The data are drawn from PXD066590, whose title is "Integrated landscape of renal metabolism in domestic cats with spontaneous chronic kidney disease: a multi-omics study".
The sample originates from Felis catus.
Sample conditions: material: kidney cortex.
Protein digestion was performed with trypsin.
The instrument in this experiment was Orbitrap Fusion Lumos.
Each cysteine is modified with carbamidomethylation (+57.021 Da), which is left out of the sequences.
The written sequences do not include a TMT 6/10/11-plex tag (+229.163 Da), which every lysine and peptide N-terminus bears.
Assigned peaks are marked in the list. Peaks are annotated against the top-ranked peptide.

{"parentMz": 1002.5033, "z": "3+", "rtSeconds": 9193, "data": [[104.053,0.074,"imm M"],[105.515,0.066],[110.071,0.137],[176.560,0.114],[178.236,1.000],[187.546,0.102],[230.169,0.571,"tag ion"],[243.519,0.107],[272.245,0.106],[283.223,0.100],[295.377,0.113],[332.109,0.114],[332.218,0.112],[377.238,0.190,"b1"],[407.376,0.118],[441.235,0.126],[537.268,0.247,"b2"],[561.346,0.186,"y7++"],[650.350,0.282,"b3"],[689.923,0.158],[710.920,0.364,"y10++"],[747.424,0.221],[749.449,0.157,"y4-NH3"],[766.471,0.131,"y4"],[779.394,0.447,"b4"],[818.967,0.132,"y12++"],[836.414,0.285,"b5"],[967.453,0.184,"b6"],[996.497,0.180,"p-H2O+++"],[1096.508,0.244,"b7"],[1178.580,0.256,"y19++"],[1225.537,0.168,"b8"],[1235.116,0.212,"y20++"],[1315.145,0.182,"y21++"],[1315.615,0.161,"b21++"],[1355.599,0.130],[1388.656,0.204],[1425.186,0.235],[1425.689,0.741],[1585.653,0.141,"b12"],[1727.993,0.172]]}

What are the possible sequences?
FCLEGMEESGSEGLEELIFSRK 99%

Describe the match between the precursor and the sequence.
Using the theoretical m/z of 1002.5049, one obtains an error of -1.6 ppm.

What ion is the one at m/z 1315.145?
Ion y21++ is the peak at m/z 1315.145: the last 21 residues (CLEGMEESGSEGLEELIFSRK), charge 2+.

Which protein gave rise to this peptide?
Cytosolic non-specific dipeptidase (CNDP2, A0ABI7X4T6), residues 160 to 181.

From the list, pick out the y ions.
y4, y7, y10, y12, y19, y20 and y21.